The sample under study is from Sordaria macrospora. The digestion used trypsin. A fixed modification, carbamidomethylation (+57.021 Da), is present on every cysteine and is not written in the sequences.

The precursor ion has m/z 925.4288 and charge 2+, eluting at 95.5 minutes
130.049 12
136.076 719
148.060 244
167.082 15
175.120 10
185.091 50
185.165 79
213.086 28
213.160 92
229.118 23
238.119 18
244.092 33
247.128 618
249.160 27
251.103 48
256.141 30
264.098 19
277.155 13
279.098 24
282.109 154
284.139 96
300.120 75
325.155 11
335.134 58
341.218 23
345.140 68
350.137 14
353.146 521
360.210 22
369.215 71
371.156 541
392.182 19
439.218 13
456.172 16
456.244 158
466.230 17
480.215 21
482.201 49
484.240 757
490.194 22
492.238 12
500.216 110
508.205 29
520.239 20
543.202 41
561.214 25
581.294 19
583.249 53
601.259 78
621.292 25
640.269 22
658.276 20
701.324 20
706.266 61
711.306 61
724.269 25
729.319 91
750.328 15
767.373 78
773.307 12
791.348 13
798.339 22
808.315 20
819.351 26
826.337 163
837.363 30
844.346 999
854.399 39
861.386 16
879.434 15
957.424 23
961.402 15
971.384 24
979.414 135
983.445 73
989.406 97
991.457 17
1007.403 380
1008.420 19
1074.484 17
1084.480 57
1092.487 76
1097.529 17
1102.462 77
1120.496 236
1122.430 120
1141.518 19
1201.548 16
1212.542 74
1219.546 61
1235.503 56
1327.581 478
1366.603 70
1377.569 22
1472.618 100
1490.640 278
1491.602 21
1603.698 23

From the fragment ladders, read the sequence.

Precursor (2+) at m/z 925.4288: neutral mass 1848.843 Da.

y series, C-terminal end first, starting from the mass of water plus a proton (19.018):
y1 148.060: +129.042 = E
y2 247.128: +99.068 = V
y3 360.210: +113.082 = L/I
y(n) 1366.603: +1006.393 = an unread stretch
Intact peptide (MH+) less the final y ion: 483.25 = an unread stretch

b series, N-terminal residue first, counted from a proton (1.007):
b2 213.086: +212.079 = a mass that would fit D + P
b3 300.120: +87.034 = S
b4 371.156: +71.036 = A
b5 484.240: +113.084 = L/I
b6 581.294: +97.054 = P
b7 767.373: +186.079 = W
b8 854.399: +87.026 = S
b9 983.445: +129.046 = E
b10 1084.480: +101.035 = T
b11 1141.518: +57.038 = G
b12 1212.542: +71.024 = A
b13 1327.581: +115.039 = D
b14 1490.640: +163.059 = Y
The gap from the last b ion to the whole peptide (MH+, less water) is 341.20, which corresponds to an unread stretch

From these steps alone: (212.079 Da)SALPWSETGADYLVE. L = Leu or Ile.

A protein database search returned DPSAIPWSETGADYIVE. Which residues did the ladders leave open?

- DP: calculated 212.080, observed 212.079
The whole peptide comes to 1848.842 Da, against 1848.843 measured.

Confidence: almost certain
Explained peaks: b5 484.240; imm. Y 136.076; y2 247.128; b4 371.156; b4-H2O 353.146; b13 1327.581; b14 1490.640; y1 148.060; a5 456.244; b3-H2O 282.109; PWSE internal 500.216; b14-H2O 1472.618; PW internal 284.139; IV internal 213.160; IV-CO internal 185.165; b7 767.373; PWSET internal 601.259; b3 300.120; b12 1212.542; b9 983.445; PSAI internal 369.215; y12 1366.603; TGAD internal 345.140; b10 1084.480; a2 185.091; DY-CO internal 251.103; b8 854.399; GAD internal 244.092; b2 213.086; YI-CO internal 249.160; DY internal 279.098; b15 1603.698; y2-H2O 229.118; y3 360.210; b11 1141.518; DYI internal 392.182; b6 581.294; b5-H2O 466.230; ADY internal 350.137; YI internal 277.155; y1-H2O 130.049